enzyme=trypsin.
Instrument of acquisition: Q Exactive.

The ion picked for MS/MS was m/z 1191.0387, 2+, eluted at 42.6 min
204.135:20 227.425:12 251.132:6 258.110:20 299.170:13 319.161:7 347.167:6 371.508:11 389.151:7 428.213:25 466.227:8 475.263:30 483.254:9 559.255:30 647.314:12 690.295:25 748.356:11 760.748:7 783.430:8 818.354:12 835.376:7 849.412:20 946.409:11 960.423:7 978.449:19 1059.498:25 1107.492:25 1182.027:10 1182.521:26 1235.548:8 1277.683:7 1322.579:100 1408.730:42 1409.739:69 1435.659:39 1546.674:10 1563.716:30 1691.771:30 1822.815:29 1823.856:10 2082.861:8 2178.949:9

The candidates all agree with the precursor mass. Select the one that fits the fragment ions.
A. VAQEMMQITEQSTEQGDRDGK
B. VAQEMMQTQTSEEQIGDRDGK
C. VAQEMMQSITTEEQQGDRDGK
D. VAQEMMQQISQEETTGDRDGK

D, peptide VAQEMMQQISQEETTGDRDGK. Matched b and y ion counts: 12 for A, 13 for B, 12 for C and 21 for D.

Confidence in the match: very high, 99%
Assignments: 204.14 is y2 | 258.11 is int QE | 299.17 is b3 | 319.16 is y3 | 389.15 is int QEM | 428.21 is b4 | 475.26 is y4 | 559.26 is b5 | 647.31 is y6 | 690.30 is b6 | 748.36 is y7 | 818.35 is b7 | 849.41 is y8 | 946.41 is b8 | 960.42 is y9-18 | 978.45 is y9 | 1059.50 is b9 | 1107.49 is y10 | 1182.03 is prec-18^2 | 1182.52 is prec-17^2 | 1235.55 is y11 | 1322.58 is y12 | 1435.66 is y13 | 1546.67 is y14-17 | 1563.72 is y14 | 1691.77 is y15 | 1822.82 is y16